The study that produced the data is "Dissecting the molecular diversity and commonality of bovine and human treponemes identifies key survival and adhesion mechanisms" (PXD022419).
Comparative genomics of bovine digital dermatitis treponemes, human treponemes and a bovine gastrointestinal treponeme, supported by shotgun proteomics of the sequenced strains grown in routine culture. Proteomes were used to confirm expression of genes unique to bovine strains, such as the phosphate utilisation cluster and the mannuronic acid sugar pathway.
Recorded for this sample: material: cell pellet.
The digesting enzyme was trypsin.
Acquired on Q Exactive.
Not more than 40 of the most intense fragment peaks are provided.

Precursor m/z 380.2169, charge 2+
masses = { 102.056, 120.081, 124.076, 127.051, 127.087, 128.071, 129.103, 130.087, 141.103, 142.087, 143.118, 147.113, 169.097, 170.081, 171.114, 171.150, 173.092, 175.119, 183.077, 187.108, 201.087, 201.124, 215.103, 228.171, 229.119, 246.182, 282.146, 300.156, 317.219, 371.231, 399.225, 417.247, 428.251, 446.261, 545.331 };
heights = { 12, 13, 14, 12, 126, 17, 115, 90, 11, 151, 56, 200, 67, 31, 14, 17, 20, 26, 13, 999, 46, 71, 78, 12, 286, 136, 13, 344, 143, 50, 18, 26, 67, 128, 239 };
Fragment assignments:
| m/z | ion |
|---|---|
| 102.056 | imm(E) |
| 129.103 | y1-H2O |
| 130.087 | y1-NH3 |
| 143.118 | internal AV-CO |
| 147.113 | y1 |
| 171.114 | internal AV |
| 173.092 | internal EA-CO |
| 183.077 | internal EA-H2O |
| 187.108 | a2 |
| 201.087 | internal EA |
| 201.124 | internal VE-CO |
| 215.103 | b2 |
| 228.171 | y2-H2O |
| 229.119 | internal VE |
| 246.182 | y2 |
| 282.146 | internal VEA-H2O |
| 300.156 | internal VEA |
| 317.219 | y3 |
| 399.225 | internal VVEA |
| 428.251 | y4-H2O |
| 446.261 | y4 |
| 545.331 | y5 |
Leading candidate: DVVEAVK [firm, 99%]
Precursor error: +2.4 ppm; Intensity explained: 85%; Bonds covered: 5 of 6; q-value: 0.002; Source protein: Triosephosphate isomerase (tpiA, A0A0B7GU76); Position in protein: 25-31; Order not fixed by the main ion series: D1-V2